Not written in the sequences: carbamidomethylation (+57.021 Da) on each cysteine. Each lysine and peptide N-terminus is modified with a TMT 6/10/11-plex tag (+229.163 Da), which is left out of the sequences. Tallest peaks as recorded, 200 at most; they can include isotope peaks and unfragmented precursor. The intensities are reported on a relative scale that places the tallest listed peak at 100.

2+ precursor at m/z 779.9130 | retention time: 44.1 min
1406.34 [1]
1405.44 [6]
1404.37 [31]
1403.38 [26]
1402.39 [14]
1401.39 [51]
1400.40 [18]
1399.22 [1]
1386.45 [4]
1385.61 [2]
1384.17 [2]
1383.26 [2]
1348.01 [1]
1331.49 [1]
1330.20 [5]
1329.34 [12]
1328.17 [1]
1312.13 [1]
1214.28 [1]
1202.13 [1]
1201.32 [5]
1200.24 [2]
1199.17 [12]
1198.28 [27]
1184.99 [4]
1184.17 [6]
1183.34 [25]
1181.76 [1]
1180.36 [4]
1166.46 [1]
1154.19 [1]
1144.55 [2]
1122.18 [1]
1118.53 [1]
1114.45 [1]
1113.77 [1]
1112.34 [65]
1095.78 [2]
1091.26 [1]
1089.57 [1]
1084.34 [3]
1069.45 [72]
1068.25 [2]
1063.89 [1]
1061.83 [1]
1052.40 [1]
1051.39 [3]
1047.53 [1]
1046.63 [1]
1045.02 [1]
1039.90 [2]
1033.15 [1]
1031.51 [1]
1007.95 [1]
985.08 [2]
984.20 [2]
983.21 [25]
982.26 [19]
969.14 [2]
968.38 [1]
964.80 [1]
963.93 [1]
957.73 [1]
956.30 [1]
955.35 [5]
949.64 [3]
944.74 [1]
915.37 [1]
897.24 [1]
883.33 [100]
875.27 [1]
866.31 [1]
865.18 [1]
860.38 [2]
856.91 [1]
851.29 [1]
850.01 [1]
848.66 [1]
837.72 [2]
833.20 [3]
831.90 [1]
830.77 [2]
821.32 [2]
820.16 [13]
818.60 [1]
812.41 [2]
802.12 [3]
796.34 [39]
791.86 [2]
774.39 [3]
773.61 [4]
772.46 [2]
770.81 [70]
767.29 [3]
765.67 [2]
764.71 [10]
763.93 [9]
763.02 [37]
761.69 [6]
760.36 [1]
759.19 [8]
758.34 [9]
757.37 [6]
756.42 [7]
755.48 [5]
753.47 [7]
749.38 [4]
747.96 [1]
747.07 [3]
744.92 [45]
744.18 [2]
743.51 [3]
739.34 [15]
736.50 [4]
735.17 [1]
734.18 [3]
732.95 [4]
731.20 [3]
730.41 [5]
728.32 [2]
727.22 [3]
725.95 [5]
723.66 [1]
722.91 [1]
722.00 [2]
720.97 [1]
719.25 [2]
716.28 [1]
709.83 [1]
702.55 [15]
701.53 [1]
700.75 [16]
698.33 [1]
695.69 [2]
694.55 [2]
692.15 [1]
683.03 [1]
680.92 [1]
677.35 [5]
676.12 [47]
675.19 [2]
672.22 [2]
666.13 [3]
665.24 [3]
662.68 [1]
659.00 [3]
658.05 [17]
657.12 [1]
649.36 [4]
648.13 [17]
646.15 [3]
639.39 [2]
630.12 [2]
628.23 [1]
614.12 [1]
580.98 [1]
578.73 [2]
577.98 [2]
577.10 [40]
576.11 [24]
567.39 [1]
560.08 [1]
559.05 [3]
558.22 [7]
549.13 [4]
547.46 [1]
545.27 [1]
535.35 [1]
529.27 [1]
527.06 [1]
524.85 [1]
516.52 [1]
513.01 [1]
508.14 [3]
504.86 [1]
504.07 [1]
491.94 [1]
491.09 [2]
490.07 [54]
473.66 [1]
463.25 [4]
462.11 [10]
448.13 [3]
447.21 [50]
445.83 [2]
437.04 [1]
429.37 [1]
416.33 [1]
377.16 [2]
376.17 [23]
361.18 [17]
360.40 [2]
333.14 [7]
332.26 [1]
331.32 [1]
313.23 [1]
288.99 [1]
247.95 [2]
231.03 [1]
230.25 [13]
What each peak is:
y6 883.33
y8 1069.45
prec-H2O(2+) 770.81
b8 1112.34
b2 490.07
y2 447.21
b4 676.12
b3 577.10
y5 796.34
b5 763.02
y9 1198.28
b7 983.21
b9 1183.34
y3 576.11
y1 376.17
y7 982.26
b4-H2O 658.05
a4 648.13
b1 361.18
y4 739.34
b6 820.16
y9 13C 1199.17
a2 462.11
b5 13C 763.93
a1 333.14
y3-H2O 558.22
b9 13C 1184.17
a7 955.35
y9-H2O 1180.36
a3 549.13
b4-H2O 13C 659.00
y2 13C 448.13
y8-H2O 1051.39
y1 13C 377.16
b2 13C 491.09
b7 13C 984.20
b6 13C 821.32
b3 13C 577.98
y8-H2O 13C 1052.40
Best hit: MESVSGYEAK 99%
Calculated monoisotopic mass: 1557.8114 Da
Mass error: +0.0 ppm
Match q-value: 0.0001

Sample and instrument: The specimen is from Mus musculus. Protease for the digest: trypsin. Fragmentation used: CID. Low-resolution MS/MS; allow 0.5 m/z on fragment masses.